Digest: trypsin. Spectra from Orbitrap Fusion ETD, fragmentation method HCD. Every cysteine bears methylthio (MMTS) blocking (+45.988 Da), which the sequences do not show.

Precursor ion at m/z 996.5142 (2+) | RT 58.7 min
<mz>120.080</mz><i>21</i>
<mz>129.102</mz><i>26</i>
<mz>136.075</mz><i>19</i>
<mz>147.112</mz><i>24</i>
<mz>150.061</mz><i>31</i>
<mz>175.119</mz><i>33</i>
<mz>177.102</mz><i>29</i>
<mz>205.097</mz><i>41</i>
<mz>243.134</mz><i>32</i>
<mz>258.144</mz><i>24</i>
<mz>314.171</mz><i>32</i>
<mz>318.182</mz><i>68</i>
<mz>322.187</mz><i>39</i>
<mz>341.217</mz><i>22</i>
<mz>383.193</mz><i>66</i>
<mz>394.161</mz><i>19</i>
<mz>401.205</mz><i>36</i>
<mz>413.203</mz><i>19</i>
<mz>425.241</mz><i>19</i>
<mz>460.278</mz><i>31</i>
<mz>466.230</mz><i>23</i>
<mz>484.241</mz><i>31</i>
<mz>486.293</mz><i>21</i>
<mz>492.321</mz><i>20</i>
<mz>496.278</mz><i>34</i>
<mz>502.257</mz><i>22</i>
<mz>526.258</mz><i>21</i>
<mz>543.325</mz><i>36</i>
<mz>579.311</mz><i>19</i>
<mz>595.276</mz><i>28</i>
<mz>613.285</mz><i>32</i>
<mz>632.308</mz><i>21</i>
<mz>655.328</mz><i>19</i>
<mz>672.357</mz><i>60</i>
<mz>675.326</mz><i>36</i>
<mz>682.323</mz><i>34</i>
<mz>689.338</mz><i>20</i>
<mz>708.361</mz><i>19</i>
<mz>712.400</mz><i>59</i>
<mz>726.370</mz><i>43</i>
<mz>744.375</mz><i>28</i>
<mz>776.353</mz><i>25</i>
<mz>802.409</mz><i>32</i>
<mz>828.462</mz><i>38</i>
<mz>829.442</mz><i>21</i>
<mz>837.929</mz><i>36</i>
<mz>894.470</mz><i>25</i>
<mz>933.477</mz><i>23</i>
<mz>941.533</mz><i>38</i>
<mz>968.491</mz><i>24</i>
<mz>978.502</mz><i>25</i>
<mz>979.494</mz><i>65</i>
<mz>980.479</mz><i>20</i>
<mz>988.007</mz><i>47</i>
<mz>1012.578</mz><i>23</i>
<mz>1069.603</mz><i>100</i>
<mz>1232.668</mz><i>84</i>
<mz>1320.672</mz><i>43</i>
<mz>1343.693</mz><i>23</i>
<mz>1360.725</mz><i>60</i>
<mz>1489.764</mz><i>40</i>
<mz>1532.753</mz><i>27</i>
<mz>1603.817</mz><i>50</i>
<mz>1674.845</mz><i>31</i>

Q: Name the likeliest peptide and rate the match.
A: GFLANEQYGALRPDLAEK
Estimated confidence: 0.99

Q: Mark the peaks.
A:
imm(F)	120.080
y1-H2O	129.102
imm(Y)	136.075
y1	147.112
a2	177.102
b2	205.097
y2-H2O	258.144
internal LAE	314.171
b3	318.182
y4	460.278
b6	632.308
y6-NH3	655.328
y6	672.357
y14^2	802.409
y7	828.462
y15^2	837.929
y16^2	894.470
p-NH3^2	988.007
y9	1012.578
y10	1069.603
y11	1232.668
b12	1320.672
y12-NH3	1343.693
y12	1360.725
y13	1489.764
b14	1532.753
y14	1603.817
y15	1674.845

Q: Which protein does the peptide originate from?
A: 5'(3')-deoxyribonucleotidase, cytosolic type (Nt5c, Q9JM14), residues 45 to 62.

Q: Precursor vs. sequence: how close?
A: m/z calculated: 996.5129. Resulting error: +1.3 ppm.